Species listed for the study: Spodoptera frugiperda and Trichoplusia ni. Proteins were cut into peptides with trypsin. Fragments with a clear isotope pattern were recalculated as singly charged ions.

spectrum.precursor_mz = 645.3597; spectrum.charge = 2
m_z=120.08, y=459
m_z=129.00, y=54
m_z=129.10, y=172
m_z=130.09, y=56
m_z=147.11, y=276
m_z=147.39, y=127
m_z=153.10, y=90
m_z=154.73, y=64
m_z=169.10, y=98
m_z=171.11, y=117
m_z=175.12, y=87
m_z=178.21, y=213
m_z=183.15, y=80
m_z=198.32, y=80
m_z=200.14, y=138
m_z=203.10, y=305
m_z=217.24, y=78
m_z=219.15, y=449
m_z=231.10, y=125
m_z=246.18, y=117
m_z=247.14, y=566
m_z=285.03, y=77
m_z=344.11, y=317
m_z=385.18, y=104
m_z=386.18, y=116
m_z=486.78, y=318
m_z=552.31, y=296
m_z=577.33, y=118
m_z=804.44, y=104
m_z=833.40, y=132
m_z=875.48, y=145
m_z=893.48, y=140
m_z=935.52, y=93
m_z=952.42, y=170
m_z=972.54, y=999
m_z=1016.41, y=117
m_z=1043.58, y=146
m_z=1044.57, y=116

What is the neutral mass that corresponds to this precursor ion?
With 1.00728 as the proton mass, (m/z − 1.00728) × 2 = 1288.705 Da.

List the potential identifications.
{"VFAPANITTEVK": 0.99}

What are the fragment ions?
F immonium (120.08), y1-H2O (129.10), y1-NH3 (130.09), y1 (147.11), int. AP (169.10), int. TT (203.10), a2 (219.15), int. TE (231.10), y2 (246.18), b2 (247.14), y9++ (486.78), y5 (577.33), y7 (804.44), y8 (875.48), y9 (972.54), y10 (1043.58)

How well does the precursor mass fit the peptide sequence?
Error in ppm: +1.7 (calculated m/z 645.3586).